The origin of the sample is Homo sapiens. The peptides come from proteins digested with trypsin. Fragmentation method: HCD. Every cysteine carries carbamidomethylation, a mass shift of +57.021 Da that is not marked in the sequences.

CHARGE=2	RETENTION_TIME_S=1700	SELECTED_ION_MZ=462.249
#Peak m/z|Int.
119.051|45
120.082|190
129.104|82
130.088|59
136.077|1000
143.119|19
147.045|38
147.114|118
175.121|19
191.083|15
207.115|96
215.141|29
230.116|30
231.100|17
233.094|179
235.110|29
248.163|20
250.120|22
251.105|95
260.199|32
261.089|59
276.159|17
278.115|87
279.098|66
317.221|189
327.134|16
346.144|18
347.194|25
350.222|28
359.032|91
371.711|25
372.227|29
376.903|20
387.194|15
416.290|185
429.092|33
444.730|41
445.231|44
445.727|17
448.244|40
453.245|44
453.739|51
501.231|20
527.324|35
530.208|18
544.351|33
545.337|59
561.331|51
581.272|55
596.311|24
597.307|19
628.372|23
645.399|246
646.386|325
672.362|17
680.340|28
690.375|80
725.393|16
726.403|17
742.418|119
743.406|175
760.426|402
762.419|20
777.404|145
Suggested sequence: YNTQ(+0.98)VGLK
Confidence: 0.85
Other candidates: YN(+0.98)TQVGLK, 0.15
The site of the modification is ambiguous.
Mods: deamidation on Q4; Intensity explained: 59%; Bonds covered: 7 of 7; Source protein: ATP-binding cassette sub-family B member 5 (ABCB5, Q2M3G0); Location: 1145-1152; Protein's organism: Homo sapiens; Order not shown by the fragments: none
Labelled peaks under the best match: imm. Y at 136.077; y7+ at 760.426; y6+ at 646.386; y3+ at 317.221; y4+ at 416.290; y7-NH3+ at 743.406; y7-H2O+ at 742.418; y1+ at 147.114; b2+ at 278.115; y1-H2O+ at 129.104; y1-NH3+ at 130.088; b2-NH3+ at 261.089; y5+ at 545.337; precursor-NH3++ at 453.739; precursor-H2O++ at 453.245; y2+ at 260.199; y7-H2O++ at 371.711; y6-H2O+ at 628.372; a2+ at 250.120; int. TQ(+0.98) at 231.100; int. TQ(+0.98)VG at 387.194